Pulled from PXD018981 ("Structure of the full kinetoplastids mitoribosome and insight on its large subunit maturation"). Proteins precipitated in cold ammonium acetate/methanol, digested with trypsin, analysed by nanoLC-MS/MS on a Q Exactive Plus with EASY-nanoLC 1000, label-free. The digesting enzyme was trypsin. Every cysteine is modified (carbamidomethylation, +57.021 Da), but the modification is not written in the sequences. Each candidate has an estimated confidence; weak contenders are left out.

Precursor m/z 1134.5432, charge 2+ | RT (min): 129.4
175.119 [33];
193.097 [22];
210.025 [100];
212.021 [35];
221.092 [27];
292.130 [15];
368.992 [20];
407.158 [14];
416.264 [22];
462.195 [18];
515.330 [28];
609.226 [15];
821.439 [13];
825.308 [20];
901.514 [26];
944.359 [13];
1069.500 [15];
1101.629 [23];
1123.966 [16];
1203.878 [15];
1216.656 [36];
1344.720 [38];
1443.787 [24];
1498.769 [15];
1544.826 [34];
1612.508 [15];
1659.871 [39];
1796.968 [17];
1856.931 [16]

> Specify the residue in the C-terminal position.
Arginine, R.

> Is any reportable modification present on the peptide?
No.

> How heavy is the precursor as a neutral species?
Result 2267.072 Da; calc: (m/z − 1.00728) × 2.

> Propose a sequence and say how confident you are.
GYADMADTVQDTVEEKVQLR (99%)

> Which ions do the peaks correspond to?
175.119,y1
416.264,y3
515.330,y4
901.514,y7
1101.629,y9
1216.656,y10
1344.720,y11
1443.787,y12
1544.826,y13
1659.871,y14
221.092,b2
292.130,b3
407.158,b4
609.226,b6
825.308,b8
821.439,y14-H2O^2
193.097,a2

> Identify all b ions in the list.
b2, b3, b4, b6 and b8.